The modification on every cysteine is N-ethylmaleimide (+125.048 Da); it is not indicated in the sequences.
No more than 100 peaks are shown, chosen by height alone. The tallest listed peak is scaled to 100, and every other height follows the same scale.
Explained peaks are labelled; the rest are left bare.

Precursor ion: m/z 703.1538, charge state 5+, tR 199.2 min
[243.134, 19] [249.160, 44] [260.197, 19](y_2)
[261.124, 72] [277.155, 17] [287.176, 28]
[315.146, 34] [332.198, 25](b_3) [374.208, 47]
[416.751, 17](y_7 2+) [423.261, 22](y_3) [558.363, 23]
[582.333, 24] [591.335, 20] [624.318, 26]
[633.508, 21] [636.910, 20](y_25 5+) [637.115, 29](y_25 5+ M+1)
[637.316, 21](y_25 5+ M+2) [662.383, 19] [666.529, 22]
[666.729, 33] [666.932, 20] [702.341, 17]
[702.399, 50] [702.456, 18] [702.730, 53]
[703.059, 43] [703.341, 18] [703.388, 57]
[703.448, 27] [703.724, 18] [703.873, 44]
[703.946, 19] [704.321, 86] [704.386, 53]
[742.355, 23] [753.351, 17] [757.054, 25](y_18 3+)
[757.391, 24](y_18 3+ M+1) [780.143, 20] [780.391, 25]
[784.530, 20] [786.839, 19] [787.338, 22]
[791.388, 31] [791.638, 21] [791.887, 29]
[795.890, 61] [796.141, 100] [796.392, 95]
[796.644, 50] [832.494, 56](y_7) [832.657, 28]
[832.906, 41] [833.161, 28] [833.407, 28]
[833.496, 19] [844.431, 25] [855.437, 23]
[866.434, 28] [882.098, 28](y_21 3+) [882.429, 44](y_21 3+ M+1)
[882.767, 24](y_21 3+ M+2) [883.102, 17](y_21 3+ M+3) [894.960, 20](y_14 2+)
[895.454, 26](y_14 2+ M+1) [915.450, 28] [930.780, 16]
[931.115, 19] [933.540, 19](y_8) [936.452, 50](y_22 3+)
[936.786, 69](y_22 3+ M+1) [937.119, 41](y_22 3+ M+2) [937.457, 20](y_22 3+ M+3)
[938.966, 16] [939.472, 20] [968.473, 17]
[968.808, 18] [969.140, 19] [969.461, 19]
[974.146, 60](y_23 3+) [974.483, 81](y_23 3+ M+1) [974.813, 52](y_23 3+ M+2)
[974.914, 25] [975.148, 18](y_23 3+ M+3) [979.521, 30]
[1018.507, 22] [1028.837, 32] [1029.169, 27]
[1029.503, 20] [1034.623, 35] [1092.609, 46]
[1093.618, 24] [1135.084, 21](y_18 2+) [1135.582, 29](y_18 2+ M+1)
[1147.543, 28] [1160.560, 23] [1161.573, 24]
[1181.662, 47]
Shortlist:
1) IAFPYLYNNM[Oxidation]PHFVHLSW[Dioxidation]YHTPNVVYIK [35%]
2) something else [65%]
Neutral mass: 3510.733 Da

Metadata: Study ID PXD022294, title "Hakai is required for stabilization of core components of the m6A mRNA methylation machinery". The origin of the sample is Drosophila melanogaster. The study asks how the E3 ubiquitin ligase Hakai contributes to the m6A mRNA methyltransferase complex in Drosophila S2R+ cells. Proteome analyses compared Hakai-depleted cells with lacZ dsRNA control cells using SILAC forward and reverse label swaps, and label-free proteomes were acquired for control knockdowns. Sample conditions: strain: S2R+; material: cells; genotype: control knockdown (lacZ dsRNA). Enzyme used for proteolysis: trypsin. Run on Q Exactive Plus, fragmented with HCD.